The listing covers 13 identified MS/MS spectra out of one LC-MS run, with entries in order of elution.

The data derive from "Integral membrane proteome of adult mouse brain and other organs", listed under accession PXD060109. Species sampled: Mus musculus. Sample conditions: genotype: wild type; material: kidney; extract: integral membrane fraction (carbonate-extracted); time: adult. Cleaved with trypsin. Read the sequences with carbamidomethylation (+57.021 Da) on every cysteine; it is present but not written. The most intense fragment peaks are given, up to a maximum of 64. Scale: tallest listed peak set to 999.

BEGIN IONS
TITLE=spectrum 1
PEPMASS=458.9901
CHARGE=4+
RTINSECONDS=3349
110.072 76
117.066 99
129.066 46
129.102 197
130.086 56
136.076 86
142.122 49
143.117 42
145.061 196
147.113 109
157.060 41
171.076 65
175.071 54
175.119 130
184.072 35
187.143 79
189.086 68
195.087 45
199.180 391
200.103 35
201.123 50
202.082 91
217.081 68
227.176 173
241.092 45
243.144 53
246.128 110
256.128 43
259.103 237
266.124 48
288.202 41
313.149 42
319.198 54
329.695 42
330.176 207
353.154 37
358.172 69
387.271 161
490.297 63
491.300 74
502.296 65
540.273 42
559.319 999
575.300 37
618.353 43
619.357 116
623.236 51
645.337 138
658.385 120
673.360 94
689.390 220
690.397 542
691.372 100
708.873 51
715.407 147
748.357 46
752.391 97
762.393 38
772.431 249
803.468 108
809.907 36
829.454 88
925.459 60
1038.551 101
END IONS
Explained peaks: y1 (147.113), y3 (319.198), y6 (691.372), y7 (762.393), y8 (925.459), y9 (1038.551), y12²⁺ (673.360), y13²⁺ (708.873), y14²⁺ (752.391), y15²⁺ (809.907), y15³⁺ (540.273), y1-H2O (129.102), y1-NH3 (130.086), a2 (187.143), imm(H) (110.072), imm(Y) (136.076)
Proposed peptides:
- ITDSAGHILYAKEDATK (strong)
Bond coverage: 10 of 16
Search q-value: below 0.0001
Residues whose order the peaks leave open: I1-T2, G6-I8, K12-D14, A15-T16
Further peaks fit a co-eluting peptide: SGGGVGDVLR/2 at m/z 458.75, with b2 (145.061), y1 (175.119), b3 (202.082), b4 (259.103), y2 (288.202), b5 (358.172), y3 (387.271), y4 (502.296), y5 (559.319), y6 (658.385), y7 (715.407), y8 (772.431), y9 (829.454)

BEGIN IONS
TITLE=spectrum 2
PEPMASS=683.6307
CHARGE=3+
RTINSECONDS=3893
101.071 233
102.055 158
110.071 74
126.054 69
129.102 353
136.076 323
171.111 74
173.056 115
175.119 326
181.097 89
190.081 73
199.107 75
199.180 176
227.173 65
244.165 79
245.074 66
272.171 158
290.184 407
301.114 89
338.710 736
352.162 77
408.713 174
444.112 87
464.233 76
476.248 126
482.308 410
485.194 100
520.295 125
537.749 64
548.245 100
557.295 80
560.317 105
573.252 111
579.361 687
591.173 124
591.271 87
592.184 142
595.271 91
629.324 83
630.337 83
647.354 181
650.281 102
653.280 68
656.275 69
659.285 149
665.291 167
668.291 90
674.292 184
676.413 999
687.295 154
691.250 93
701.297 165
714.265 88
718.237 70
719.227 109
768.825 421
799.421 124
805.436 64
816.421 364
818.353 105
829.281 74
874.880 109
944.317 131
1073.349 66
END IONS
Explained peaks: y1 (175.119), y2 (272.171), y4 (482.308), y5 (579.361), y5²⁺ (290.184), y6 (676.413), y6²⁺ (338.710), b2 (173.056), b3 (301.114), imm(Q) (101.071), imm(E) (102.055)
Proposed peptides:
- GDQPGASGDNDDDEPPPLPR (strong)
Bond coverage: 7 of 19
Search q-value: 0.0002
Residues whose order the peaks leave open: G1-D2, P4-E14, P17-L18

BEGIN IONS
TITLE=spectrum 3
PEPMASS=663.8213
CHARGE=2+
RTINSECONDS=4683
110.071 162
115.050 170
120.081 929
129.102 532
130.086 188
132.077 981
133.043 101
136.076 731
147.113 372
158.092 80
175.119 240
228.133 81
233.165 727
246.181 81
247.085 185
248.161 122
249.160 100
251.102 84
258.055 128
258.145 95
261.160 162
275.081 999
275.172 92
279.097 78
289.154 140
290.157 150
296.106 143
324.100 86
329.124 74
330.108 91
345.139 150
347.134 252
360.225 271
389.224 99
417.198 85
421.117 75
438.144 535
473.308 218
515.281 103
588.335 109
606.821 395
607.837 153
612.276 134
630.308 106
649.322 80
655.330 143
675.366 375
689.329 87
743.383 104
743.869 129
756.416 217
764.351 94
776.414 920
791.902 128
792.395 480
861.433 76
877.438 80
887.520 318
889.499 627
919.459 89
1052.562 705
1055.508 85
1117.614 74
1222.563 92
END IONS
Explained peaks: y1 (147.113), y2 (246.181), y3 (360.225), y4 (473.308), y5 (588.335), y6 (675.366), y7 (776.414), y8 (889.499), y9 (1052.562), b2 (275.081), b3 (438.144), y1-H2O (129.102), y1-NH3 (130.086), b2-NH3 (258.055), b3-NH3 (421.117), a2 (247.085), internal LN (228.133), internal CY-CO (296.106), internal CY (324.100), internal LTSD (417.198), imm(C(cam)) (133.043), imm(Y) (136.076)
Proposed peptides:
- NCYLTSDLNVK (very strong)
Bond coverage: 9 of 10
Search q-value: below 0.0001
Residues whose order the peaks leave open: N1-C2

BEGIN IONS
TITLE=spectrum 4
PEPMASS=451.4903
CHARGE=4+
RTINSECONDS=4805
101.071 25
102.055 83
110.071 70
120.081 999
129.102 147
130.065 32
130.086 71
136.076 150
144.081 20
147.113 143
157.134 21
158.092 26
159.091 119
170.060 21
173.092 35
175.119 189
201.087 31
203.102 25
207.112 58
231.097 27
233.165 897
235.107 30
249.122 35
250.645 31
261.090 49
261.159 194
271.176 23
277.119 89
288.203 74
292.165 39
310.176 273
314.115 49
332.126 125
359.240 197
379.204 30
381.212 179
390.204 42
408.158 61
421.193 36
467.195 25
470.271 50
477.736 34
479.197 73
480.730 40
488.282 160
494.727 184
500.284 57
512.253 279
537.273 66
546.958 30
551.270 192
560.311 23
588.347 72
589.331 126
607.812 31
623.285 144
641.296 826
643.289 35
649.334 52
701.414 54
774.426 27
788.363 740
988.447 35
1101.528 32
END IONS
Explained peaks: y1 (175.119), y2 (288.203), y3 (359.240), y4 (488.282), y5 (589.331), b2 (235.107), b8 (988.447), b8²⁺ (494.727), b9 (1101.528), b9²⁺ (551.270), b10²⁺ (607.812), y1-NH3 (158.092), y2-NH3 (271.176), y4-H2O (470.271), b11-H2O²⁺ (649.334), a2 (207.112), internal RTEL (500.284), imm(E) (102.055), imm(H) (110.071), imm(F) (120.081)
Proposed peptides:
- FSTEHRTELLTEALR (very strong)
Bond coverage: 8 of 14
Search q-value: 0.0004
Residues whose order the peaks leave open: F1-S2, T3-E8
Further peaks fit a co-eluting peptide: LFEMAYK/2 at m/z 451.23, with y1 (147.113), b2 (261.159), y2 (310.176), y3 (381.212), b3 (390.204), y4 (512.253), y5 (641.296), y6 (788.363)

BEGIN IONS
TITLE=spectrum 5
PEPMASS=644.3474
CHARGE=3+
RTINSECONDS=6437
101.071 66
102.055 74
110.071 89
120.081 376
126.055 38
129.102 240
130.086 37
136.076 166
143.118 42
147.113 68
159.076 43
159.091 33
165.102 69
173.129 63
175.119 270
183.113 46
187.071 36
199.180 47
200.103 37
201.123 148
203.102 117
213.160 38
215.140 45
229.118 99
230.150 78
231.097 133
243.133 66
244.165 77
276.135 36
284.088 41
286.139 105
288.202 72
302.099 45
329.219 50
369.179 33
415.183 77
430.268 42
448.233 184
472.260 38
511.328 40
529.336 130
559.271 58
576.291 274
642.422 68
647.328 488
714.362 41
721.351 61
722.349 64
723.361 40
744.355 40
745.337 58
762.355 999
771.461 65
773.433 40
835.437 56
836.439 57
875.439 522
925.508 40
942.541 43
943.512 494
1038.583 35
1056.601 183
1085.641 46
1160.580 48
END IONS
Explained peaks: y1 (175.119), y2 (288.202), y3 (448.233), y4 (576.291), y5 (647.328), y6 (762.355), y7 (875.439), y10 (1160.580), b2 (230.150), b3 (329.219), b4 (430.268), b5 (529.336), b6 (642.422), b7 (771.461), b9 (943.512), b9²⁺ (472.260), b10 (1056.601), y4-NH3 (559.271), y6-H2O (744.355), y6-NH3 (745.337), b5-H2O (511.328), b9-H2O (925.508), b10-H2O (1038.583), internal EG-CO (159.076), internal VT-CO (173.129), internal VT-H2O (183.113), internal EG (187.071), internal AQ (200.103), internal VT (201.123), internal VL (213.160), internal LE-CO (215.140), internal DI (229.118), internal LE (243.133), internal EGD-H2O (284.088), internal GDI (286.139), internal EGD (302.099), internal LEGD (415.183), imm(Q) (101.071), imm(E) (102.055)
Proposed peptides:
- TKVTVLEGDILDAQCLR (very strong)
Bond coverage: 14 of 16
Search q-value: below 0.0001
Residues whose order the peaks leave open: T1-K2, G8-D9

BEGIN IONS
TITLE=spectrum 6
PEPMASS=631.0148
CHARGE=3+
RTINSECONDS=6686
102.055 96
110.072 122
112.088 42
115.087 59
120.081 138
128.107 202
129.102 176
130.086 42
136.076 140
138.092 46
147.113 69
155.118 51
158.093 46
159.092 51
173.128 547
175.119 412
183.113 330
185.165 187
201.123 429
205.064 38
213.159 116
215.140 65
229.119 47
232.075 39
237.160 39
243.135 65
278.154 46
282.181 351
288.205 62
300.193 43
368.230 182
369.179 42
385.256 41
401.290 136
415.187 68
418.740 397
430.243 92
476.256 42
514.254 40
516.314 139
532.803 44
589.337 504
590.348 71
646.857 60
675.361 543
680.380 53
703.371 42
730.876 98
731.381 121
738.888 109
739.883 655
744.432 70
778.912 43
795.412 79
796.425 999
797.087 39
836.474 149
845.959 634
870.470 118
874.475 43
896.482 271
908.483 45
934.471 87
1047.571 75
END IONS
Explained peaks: y1 (175.119), y6 (836.474), y6²⁺ (418.740), y7²⁺ (476.256), y9²⁺ (589.337), y10²⁺ (646.857), y11²⁺ (675.361), y12²⁺ (739.883), y13²⁺ (796.425), y14²⁺ (845.959), y15²⁺ (896.482), b2 (201.123), b3 (300.193), y1-NH3 (158.093), y7-NH3 (934.471), y12-H2O²⁺ (730.876), b2-H2O (183.113), b3-H2O (282.181), a2 (173.128), internal VL-CO (185.165), internal VL (213.159), internal LE-CO (215.140), internal DI (229.119), internal LE (243.135), imm(E) (102.055), imm(R-NH3) (112.088), imm(Y) (136.076), y12-H2O²⁺ iso1 (731.381)
Proposed peptides:
- VTVLEGDILDTQYLRR (very strong)
Bond coverage: 10 of 15
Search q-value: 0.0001
Residues whose order the peaks leave open: T11-R15

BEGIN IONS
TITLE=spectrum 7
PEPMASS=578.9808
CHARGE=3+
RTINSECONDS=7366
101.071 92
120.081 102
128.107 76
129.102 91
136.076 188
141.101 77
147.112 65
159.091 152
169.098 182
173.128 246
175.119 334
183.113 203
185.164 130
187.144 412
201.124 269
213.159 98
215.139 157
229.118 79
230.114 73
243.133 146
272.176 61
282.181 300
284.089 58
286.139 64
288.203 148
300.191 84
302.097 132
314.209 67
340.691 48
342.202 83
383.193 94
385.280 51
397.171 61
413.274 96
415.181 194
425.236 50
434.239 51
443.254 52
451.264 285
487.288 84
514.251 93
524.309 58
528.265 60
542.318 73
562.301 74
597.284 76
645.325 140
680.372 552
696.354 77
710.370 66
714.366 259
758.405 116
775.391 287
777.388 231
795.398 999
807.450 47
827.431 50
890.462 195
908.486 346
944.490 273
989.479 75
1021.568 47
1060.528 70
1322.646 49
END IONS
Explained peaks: y1 (175.119), y2 (288.203), y3 (451.264), y5 (680.372), y5²⁺ (340.691), y6 (795.398), y7 (908.486), y8 (1021.568), y11 (1322.646), b2 (201.124), b3 (300.191), b4 (413.274), b5 (542.318), b7 (714.366), y3-NH3 (434.239), y4-NH3 (562.301), y6-H2O (777.388), b2-H2O (183.113), b3-H2O (282.181), b5-H2O (524.309), b7-H2O (696.354), a2 (173.128), a4 (385.280), internal VL-CO (185.164), internal VL (213.159), internal LE-CO (215.139), internal DI (229.118), internal TQ (230.114), internal LE (243.133), internal EGD-H2O (284.089), internal GDI (286.139), internal EGD (302.097), internal TVL (314.209), internal VLE (342.202), internal LEGD (415.181), imm(Q) (101.071), imm(Y) (136.076)
Proposed peptides:
- VTVLEGDILDTQYLR (very strong)
Bond coverage: 11 of 14
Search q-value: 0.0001
Residues whose order the peaks leave open: V1-T2, G6-D7, T11-Q12

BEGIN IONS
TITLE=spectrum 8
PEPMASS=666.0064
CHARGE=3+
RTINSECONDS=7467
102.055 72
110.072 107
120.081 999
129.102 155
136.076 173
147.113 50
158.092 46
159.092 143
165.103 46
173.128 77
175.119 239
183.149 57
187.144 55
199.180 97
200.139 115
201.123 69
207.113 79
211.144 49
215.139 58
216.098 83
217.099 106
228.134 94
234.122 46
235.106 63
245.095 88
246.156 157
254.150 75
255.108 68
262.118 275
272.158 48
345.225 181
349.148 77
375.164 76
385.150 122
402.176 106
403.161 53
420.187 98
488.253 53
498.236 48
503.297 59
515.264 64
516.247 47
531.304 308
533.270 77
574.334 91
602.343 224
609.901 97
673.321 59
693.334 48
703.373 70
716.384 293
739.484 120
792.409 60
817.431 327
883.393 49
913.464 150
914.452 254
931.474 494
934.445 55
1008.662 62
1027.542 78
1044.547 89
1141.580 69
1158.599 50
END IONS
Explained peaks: y1 (175.119), y2 (246.156), y3 (345.225), y4 (531.304), y5 (602.343), y6 (716.384), y7 (817.431), y8 (931.474), y10 (1158.599), b2 (262.118), b4 (420.187), b5 (533.270), y1-NH3 (158.092), y8-H2O (913.464), y8-NH3 (914.452), y10-NH3 (1141.580), b4-H2O (402.176), b4-NH3 (403.161), b5-H2O (515.264), b5-NH3 (516.247), b9-H2O (934.445), a2 (234.122), internal TI-CO (187.144), internal NI-CO (200.139), internal SF-CO (207.113), internal TI (215.139), internal NT (216.098), internal SF-H2O (217.099), internal NI (228.134), internal SF (235.106), internal GTI-H2O (254.150), internal GTI (272.158), internal SFN (349.148), imm(F) (120.081), imm(W) (159.092)
Proposed peptides:
- FNGTIASFNINTNAWVAR (very strong)
Bond coverage: 12 of 17
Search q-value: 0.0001
Residues whose order the peaks leave open: F1-N2, G3-T4, A6-F8, N9-I10

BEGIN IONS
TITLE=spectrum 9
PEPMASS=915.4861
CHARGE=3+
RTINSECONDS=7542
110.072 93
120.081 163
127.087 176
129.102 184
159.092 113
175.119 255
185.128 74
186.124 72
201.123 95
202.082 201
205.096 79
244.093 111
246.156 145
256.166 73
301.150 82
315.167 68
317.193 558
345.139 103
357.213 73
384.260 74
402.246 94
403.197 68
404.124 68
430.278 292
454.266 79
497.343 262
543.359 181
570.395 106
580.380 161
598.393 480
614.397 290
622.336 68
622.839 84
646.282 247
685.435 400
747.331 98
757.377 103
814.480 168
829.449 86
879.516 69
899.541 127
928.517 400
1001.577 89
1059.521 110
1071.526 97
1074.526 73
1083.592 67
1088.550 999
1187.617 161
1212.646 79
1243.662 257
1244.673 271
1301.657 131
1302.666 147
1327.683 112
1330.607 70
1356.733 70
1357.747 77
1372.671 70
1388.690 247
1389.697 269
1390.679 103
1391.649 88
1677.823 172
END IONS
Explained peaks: y1 (175.119), y2 (246.156), y3 (317.193), y4 (430.278), y5 (543.359), y6 (614.397), y7 (685.435), y8 (814.480), y9 (928.517), y10 (1088.550), y11 (1187.617), y12 (1301.657), y13 (1388.690), b4 (384.260), b5 (497.343), b6 (598.393), b9 (899.541), b13 (1243.662), b13²⁺ (622.336), y10-NH3 (1071.526), b6-H2O (580.380), a6 (570.395), internal LA (185.128), internal IS (201.123), internal SN (202.082), internal GF (205.096), internal NE (244.093), internal LAA (256.166), internal SNV (301.150), internal ISN (315.167), internal TGAD (345.139), internal AALT (357.213), internal TPGF (403.197), internal CNE (404.124), imm(F) (120.081), b13²⁺ iso1 (622.839), b13 iso1 (1244.673), y12 iso1 (1302.666), y13 iso1 (1389.697)
Proposed peptides:
- KLAALTPGFTGADISNVCNEAALIAAR (very strong)
Bond coverage: 18 of 26
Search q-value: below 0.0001
Residues whose order the peaks leave open: K1-A4, P7-F9, T10-D13

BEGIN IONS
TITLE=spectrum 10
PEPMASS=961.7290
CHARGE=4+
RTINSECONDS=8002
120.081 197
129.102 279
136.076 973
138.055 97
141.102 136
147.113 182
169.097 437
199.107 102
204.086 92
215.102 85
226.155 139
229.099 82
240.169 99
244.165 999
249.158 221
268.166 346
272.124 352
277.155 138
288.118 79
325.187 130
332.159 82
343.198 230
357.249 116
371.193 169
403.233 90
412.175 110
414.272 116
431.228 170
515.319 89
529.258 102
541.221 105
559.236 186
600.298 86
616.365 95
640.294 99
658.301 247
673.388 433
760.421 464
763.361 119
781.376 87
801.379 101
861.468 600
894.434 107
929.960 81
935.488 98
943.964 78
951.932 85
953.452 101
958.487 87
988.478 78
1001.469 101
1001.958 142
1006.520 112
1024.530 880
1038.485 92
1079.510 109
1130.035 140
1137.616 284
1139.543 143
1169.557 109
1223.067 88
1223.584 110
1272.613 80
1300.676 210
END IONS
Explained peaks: y1 (147.113), y2 (244.165), y3 (357.249), y4 (414.272), y5 (515.319), y6 (616.365), y7 (673.388), y8 (760.421), y9 (861.468), y10 (1024.530), y11 (1137.616), y12 (1300.676), b2 (215.102), b3 (272.124), b4 (371.193), b6 (529.258), b7 (658.301), b10 (953.452), b24²⁺ (1272.613), y1-H2O (129.102), y2-H2O (226.155), y5-H2O²⁺ (249.158), y10-H2O (1006.520), b7-H2O (640.294), b20-H2O²⁺ (1079.510), b21-H2O²⁺ (1130.035), a4 (343.198), internal PA-CO (141.102), internal PA (169.097), internal PT (199.107), internal PAV (268.166), internal YI (277.155), internal SAE (288.118), internal PAVY (431.228), imm(F) (120.081), imm(Y) (136.076)
Proposed peptides:
- VDGVSAEPTPESWRSEVTFTTPAVYIYTSGTTGLPK (very strong)
Bond coverage: 18 of 35
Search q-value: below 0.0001
Residues whose order the peaks leave open: V1-D2, S5-A6, P8-P10, E11-V24

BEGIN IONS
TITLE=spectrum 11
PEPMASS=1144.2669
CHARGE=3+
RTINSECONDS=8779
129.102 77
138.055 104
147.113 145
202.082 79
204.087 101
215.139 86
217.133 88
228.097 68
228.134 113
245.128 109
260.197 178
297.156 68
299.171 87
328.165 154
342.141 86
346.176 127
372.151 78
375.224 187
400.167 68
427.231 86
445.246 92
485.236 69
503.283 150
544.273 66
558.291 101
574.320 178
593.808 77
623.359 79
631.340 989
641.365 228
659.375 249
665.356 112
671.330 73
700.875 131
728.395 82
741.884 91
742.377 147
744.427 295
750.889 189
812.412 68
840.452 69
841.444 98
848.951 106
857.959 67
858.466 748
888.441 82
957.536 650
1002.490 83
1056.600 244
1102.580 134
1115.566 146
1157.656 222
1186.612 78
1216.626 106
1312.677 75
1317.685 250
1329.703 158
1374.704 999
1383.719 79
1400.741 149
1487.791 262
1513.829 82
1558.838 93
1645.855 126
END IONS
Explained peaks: y1 (147.113), y2 (260.197), y3 (375.224), y4 (503.283), y5 (574.320), y6 (631.340), y7 (744.427), y8 (858.466), y9 (957.536), y10 (1056.600), y11 (1157.656), y12 (1317.685), y13 (1374.704), y14 (1487.791), y15 (1558.838), y16 (1645.855), b2 (215.139), b6 (659.375), b10 (1102.580), b11 (1216.626), b12 (1329.703), b13 (1400.741), b14 (1513.829), y1-H2O (129.102), y8-H2O (840.452), y8-NH3 (841.444), b6-H2O (641.365), b7-H2O (728.395), b12-NH3 (1312.677), b13-NH3 (1383.719), internal NS (202.082), internal PF-CO (217.133), internal NL (228.134), internal PF (245.128), internal NLA (299.171), internal TPF-H2O (328.165), internal TPF (346.176), internal GAQD (372.151), internal PFTV (445.246)
Proposed peptides:
- LTPFTVSENLNLALNSASAIGCTVVNIGAQDLK (very strong)
Bond coverage: 23 of 32
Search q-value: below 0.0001
Residues whose order the peaks leave open: L1-T2, P3-V6, S7-L10, N15-A17

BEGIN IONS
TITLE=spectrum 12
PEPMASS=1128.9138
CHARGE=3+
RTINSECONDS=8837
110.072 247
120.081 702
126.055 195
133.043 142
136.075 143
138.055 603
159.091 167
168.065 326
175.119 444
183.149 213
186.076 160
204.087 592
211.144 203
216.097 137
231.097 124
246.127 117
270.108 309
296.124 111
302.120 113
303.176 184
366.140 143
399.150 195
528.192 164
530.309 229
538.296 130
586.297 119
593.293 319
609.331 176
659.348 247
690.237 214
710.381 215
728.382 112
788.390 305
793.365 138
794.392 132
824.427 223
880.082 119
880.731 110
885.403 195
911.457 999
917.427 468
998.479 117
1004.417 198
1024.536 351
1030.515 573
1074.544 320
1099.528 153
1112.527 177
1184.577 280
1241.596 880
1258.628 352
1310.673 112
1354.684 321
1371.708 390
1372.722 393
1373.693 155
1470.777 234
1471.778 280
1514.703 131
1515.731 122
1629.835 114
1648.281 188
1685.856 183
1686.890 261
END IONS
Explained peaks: y1 (175.119), y2 (303.176), y4 (530.309), y5 (659.348), y6 (788.390), y7 (917.427), y8 (1030.515), y10 (1258.628), y11 (1371.708), y12 (1470.777), y15 (1685.856), b10 (1074.544), b11²⁺ (586.297), b14 (1515.731), y10-NH3 (1241.596), y11-NH3 (1354.684), internal GSA (216.097), imm(H) (110.072), imm(F) (120.081), imm(C(cam)) (133.043), y11 iso1 (1372.722), y12 iso1 (1471.778)
Proposed peptides:
- LLHFSTFGGNPLACAIGSAVLEVIEEENLQR (strong)
Bond coverage: 14 of 30
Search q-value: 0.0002
Residues whose order the peaks leave open: L1-N10, L12-C14, A15-I16, G17-A19, E22-V23, N28-L29

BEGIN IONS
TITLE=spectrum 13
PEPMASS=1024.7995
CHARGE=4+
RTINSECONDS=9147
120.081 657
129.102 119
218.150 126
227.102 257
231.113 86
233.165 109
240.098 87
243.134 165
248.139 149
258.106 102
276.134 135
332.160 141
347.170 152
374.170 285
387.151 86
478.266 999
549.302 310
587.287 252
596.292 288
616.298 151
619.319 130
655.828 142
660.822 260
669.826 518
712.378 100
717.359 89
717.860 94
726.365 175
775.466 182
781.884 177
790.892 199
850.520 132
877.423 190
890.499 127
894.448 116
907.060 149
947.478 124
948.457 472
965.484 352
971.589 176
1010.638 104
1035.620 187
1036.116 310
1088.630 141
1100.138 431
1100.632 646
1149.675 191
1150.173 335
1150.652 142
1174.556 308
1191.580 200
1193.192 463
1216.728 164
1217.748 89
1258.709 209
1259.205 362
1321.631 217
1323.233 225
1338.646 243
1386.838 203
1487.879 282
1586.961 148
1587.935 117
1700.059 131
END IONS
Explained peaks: y2 (218.150), y4 (478.266), y5 (549.302), y7 (775.466), y8 (890.499), y10 (1088.630), y11 (1216.728), y13 (1386.838), y14 (1487.879), y15 (1586.961), y16 (1700.059), y16²⁺ (850.520), y17²⁺ (907.060), y18²⁺ (971.589), y19²⁺ (1035.620), y20²⁺ (1100.138), y21²⁺ (1149.675), y22²⁺ (1193.192), y23²⁺ (1258.709), y24²⁺ (1323.233), b2 (276.134), b3 (347.170), b8 (894.448), b9 (965.484), b11 (1191.580), b11²⁺ (596.292), b12 (1338.646), b12²⁺ (669.826), b13²⁺ (726.365), b14²⁺ (790.892), y1-H2O (129.102), b8-NH3 (877.423), b9-H2O (947.478), b9-NH3 (948.457), b11-NH3 (1174.556), b11-H2O²⁺ (587.287), b12-NH3 (1321.631), b12-H2O²⁺ (660.822), b13-H2O²⁺ (717.359), b13-NH3²⁺ (717.860), b14-H2O²⁺ (781.884), a2 (248.139), internal PE (227.102), internal EQ-H2O (240.098), internal IE (243.134), internal EQ (258.106), internal APY (332.160), internal PEF (374.170), internal EQE (387.151), internal PEFIE (616.298), internal PIHAEA (619.319), imm(F) (120.081), y19²⁺ iso1 (1036.116), y20²⁺ iso1 (1100.632), y21²⁺ iso1 (1150.173), y23²⁺ iso1 (1259.205)
Proposed peptides:
- QFAPIHAEAPEFIEMSVEQEILVTGIKVVDLLAPYAK (very strong)
Bond coverage: 25 of 36
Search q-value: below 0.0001
Residues whose order the peaks leave open: Q1-F2, P4-E8, P10-E11, G25-I26, P34-Y35, A36-K37